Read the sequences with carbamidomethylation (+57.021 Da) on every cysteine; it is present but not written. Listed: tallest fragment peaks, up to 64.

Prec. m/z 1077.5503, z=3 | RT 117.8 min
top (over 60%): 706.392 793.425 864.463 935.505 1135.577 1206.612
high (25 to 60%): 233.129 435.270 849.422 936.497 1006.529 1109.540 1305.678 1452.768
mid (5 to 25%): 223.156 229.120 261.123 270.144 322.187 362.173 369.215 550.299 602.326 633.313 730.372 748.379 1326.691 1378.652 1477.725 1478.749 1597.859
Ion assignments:
| m/z | ion |
|---|---|
| 322.187 | y2 |
| 435.270 | y3 |
| 550.299 | y4 |
| 706.392 | y6 |
| 793.425 | y7 |
| 864.463 | y8 |
| 935.505 | y9 |
| 1006.529 | y10 |
| 1135.577 | y11 |
| 1305.678 | y13 |
| 1452.768 | y14 |
| 748.379 | b7 |
| 849.422 | b8 |
| 1109.540 | b10 |
| 1206.612 | b11 |
| 1378.652 | b13 |
| 1477.725 | b14 |
| 730.372 | b7-H2O |
| 229.120 | DI internal |
| 233.129 | PY-CO internal |
| 261.123 | PY internal |
| 270.144 | PTA internal |
| 362.173 | YTP internal |
| 369.215 | PTAV internal |
Top candidate: GRNTVGYTPYPTAVTEAFVAEAAASGVDIFR (90%)
Chemical formula: C145H220N38O46; Calculated monoisotopic mass: 3229.6044 Da; Precursor error: +7.6 ppm; Intensity explained: 90%; Bonds covered: 17 of 30; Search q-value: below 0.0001

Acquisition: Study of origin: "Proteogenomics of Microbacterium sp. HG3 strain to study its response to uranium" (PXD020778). Sample species: Microbacterium sp. Conditions of this sample: strain: HG3. The proteins were cleaved with trypsin. Instrument | Q Exactive HF.